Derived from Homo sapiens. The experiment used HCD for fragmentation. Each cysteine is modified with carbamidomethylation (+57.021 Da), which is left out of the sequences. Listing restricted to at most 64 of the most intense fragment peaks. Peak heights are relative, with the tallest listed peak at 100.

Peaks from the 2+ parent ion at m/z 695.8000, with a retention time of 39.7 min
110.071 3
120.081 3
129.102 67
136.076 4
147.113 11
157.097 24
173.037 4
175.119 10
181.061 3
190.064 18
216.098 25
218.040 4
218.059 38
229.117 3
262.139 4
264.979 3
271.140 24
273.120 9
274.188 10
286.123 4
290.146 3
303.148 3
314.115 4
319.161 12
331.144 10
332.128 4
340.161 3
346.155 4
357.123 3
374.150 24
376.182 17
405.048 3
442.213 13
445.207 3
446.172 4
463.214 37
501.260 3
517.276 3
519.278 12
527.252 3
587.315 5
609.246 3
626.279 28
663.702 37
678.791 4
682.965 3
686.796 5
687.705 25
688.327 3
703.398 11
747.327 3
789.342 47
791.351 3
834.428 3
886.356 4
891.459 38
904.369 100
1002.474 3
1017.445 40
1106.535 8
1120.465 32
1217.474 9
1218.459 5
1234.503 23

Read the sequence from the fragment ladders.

The neutral mass is 1389.585 Da for the 2+ precursor at m/z 695.8000.

We read the y series from the C-terminus, starting from water plus a proton (19.018):
y1 147.113: +128.095 = K
y2 262.139: +115.026 = D
y3 319.161: +57.022 = G
y4 376.182: +57.021 = G
y5 463.214: +87.032 = S
y6 626.279: +163.065 = Y
y7 789.342: +163.063 = Y
y8 904.369: +115.027 = D
y9 1017.445: +113.076 = L/I
Whole peptide (MH+) minus the last y ion: 373.15 = residues left unassigned

So far the sequence reads [373.15 Da]LDYYSGGDK, with masses in place of the unread parts. L stands for leucine or isoleucine, which have the same mass.

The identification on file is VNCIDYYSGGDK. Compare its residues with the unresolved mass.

- VNC(cam): calculated 373.142, observed 373.15
Peptide mass: 1389.587 Da (calculated).

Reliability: very strong
Marked peaks: y(1)-H2O at 129.102, imm Y at 136.076, y(1) at 147.113, y(2) at 262.139, y(3) at 319.161, a(3) at 346.155, b(3)-NH3 at 357.123, b(3) at 374.150, y(4) at 376.182, y(5)-H2O at 445.207, y(5) at 463.214, y(6)-NH3 at 609.246, y(6) at 626.279, p-H2O 2+ at 686.796, y(7) at 789.342, y(8)-H2O at 886.356, y(8) at 904.369, y(9) at 1017.445